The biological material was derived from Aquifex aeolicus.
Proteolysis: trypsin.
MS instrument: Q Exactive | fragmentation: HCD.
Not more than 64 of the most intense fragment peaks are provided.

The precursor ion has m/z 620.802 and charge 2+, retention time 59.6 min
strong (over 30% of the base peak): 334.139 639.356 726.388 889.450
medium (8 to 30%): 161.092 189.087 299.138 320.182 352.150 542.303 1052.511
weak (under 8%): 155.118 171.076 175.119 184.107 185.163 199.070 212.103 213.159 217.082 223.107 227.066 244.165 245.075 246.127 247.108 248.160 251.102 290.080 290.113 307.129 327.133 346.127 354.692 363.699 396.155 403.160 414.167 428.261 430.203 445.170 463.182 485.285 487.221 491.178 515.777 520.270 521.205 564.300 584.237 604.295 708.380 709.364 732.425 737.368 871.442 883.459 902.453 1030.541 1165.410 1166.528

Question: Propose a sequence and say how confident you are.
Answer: TSYYSPGGPGVR
Confidence: confident
Other contenders: none in contention

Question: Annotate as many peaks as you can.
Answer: 161.092 a2; 171.076 b2-H2O; 175.119 y1; 189.087 b2; 212.103 internal PGG; 223.107 internal SY-CO; 251.102 internal SY; 299.138 internal YY-CO; 320.182 y7^2; 327.133 internal YY; 334.139 b3-H2O; 352.150 b3; 354.692 y8-H2O^2; 363.699 y8^2; 396.155 internal SYY-H2O; 414.167 internal SYY; 428.261 y4; 485.285 y5; 542.303 y6; 584.237 b5-H2O; 639.356 y7; 708.380 y8-H2O; 709.364 y8-NH3; 726.388 y8; 871.442 y9-H2O; 889.450 y9; 1052.511 y10

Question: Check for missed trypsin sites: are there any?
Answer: None were missed.

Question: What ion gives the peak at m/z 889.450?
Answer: The annotation at m/z 889.450 is y9, which stands for the last 9 residues (YSPGGPGVR), charge 1+.

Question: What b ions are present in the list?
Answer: b2 and b3.

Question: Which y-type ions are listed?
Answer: y1, y4, y5, y6, y7, y8, y9 and y10.